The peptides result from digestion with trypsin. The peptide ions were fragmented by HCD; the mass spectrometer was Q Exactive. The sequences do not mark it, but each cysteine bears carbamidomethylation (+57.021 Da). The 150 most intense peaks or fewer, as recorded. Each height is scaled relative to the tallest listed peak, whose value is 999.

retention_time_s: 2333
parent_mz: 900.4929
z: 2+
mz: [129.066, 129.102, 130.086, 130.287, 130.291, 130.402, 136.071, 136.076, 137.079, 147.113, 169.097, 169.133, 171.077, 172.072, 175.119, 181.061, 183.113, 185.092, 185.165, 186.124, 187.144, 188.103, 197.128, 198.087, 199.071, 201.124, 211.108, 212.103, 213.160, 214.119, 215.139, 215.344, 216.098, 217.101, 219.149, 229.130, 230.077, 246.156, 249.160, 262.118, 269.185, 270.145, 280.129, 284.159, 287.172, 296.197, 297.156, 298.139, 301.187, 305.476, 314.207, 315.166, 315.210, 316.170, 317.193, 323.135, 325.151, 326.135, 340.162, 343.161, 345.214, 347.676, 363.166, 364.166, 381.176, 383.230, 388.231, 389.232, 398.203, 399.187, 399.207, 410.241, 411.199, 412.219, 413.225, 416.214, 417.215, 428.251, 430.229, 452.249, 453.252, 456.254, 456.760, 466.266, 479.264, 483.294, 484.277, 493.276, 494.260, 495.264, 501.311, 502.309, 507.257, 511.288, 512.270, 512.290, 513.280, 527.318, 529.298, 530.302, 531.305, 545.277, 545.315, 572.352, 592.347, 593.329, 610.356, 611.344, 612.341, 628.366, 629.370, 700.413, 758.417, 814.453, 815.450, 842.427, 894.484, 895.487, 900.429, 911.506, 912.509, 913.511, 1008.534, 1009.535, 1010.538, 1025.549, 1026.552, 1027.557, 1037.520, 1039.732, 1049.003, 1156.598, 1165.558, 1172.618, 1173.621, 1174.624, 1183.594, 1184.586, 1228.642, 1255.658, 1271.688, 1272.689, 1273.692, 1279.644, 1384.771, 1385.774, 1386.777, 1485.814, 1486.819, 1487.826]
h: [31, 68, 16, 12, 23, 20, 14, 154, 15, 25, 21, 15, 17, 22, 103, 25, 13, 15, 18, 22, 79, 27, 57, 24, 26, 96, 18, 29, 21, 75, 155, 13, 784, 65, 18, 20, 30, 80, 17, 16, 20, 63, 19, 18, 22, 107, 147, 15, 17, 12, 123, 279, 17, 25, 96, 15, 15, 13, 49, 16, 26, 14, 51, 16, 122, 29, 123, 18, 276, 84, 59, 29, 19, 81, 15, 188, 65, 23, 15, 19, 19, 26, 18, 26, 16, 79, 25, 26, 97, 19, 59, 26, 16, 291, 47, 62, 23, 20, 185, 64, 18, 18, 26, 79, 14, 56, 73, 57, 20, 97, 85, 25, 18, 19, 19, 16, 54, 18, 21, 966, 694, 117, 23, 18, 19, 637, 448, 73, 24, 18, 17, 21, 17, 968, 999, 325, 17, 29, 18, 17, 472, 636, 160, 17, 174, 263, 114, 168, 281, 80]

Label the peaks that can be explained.
y1: 175.119
y2: 246.156
y3: 317.193
y4: 388.231
y5: 501.311
y6: 572.352
y7: 700.413
y8: 814.453
y9: 911.506
y9²⁺: 456.254
y10: 1025.549
y10²⁺: 513.280
y11: 1172.618
y12: 1271.688
y13: 1384.771
y14: 1485.814
b2: 216.098
b3: 315.166
b4: 416.214
b5: 529.298
b6: 628.366
b11: 1228.642
y2-NH3: 229.130
y9-NH3: 894.484
b2-H2O: 198.087
b2-NH3: 199.071
b3-H2O: 297.156
b3-NH3: 298.139
b4-H2O: 398.203
b4-NH3: 399.187
b5-H2O: 511.288
b5-NH3: 512.270
b6-H2O: 610.356
b6-NH3: 611.344
a2: 188.103
a3: 287.172
int(VT-H2O): 183.113
int(LV-CO): 185.165
int(NV-CO): 186.124
int(TL-CO): 187.144
int(TL-H2O): 197.128
int(VT): 201.124
int(NP): 212.103
int(LV): 213.160
int(NV): 214.119
int(TL): 215.139
int(FN): 262.118
int(VTL-H2O): 296.197
int(VTL): 314.207
int(PNQ): 340.162
int(PNQA): 411.199
int(NVTL): 428.251
b2+i: 217.101
int(VTL)+i: 315.210
b3+i: 316.170
y4+i: 389.232
b4-H2O+i: 399.207
b4+i: 417.215
y9²⁺+i: 456.760
b5-H2O+i: 512.290
b5+i: 530.302
b5+2i: 531.305
b6-NH3+i: 612.341
y8+i: 815.450
y9-NH3+i: 895.487
y9+i: 912.509
y9+2i: 913.511
y10+i: 1026.552
y10+2i: 1027.557
y11+i: 1173.621
y11+2i: 1174.624
y12+i: 1272.689
y12+2i: 1273.692
y13+i: 1385.774
y13+2i: 1386.777
y14+i: 1486.819
y14+2i: 1487.826

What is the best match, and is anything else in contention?
  TNVTLVFNPNQALAAAR: 0.99

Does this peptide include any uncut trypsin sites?
None were missed.

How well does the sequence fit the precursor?
The calculated value is m/z 900.4918, and the resulting error is +1.3 ppm.

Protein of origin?
Probable transaldolase (tal, F4LRR7, Tepidanaerobacter acetatoxydans), residues 104 to 120.